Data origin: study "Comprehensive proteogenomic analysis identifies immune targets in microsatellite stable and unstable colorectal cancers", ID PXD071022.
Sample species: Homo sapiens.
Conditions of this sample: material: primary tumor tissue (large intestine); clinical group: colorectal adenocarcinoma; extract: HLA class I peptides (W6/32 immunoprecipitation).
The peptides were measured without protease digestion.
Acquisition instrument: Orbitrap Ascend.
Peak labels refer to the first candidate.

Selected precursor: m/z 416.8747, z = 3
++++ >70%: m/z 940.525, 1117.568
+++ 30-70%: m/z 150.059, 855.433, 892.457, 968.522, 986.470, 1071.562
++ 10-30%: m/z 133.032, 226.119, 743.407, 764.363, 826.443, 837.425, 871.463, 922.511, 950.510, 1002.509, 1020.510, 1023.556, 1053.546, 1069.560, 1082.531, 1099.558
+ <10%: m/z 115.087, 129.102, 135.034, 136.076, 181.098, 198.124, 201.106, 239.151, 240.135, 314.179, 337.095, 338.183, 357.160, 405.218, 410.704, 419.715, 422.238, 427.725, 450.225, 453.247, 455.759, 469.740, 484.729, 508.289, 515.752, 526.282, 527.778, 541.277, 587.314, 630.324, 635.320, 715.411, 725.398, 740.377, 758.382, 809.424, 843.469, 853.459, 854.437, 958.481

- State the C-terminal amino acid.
  Methionine (M)

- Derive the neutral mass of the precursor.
  1247.602 Da, where the mass equals 3 times (m/z − 1.00728).

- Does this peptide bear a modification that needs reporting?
  None to report.

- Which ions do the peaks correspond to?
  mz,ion
1117.568,y9
1071.562,a9
986.470,b8
892.457,y7
150.059,y1
1099.558,b9
1082.531,b9-NH3
1002.509,y8-H2O
1020.510,y8
764.363,y6
958.481,a8
201.106,a2
635.320,y5
541.277,b9-H2O 2+
450.225,b7 2+
357.160,b3

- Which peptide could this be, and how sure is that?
  MPQKERESIM [99%]